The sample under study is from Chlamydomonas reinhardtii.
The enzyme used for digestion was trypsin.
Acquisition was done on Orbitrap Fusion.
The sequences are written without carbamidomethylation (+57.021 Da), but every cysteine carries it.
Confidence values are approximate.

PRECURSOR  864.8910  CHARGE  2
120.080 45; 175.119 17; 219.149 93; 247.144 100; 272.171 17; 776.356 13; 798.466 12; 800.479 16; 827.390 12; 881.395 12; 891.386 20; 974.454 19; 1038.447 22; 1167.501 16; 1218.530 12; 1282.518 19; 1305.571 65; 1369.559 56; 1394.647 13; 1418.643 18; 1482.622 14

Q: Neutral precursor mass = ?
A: 1727.767 Da, the result of (m/z minus 1.00728) times 2.

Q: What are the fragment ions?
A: y1+ (175.119); y2+ (272.171); y6+ (776.356); y7+ (891.386); y8+ (1038.447); y9+ (1167.501); y10+ (1282.518); y11+ (1369.559); y12+ (1482.622); b2+ (247.144); y7-CH4SO+ (827.390); y8-CH4SO+ (974.454); y10-CH4SO+ (1218.530); y12-CH4SO+ (1418.643); a2+ (219.149); Imm-F (120.080)

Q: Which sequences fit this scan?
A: VFISDEFDEDLM[Oxidation]PR - very strong, 99%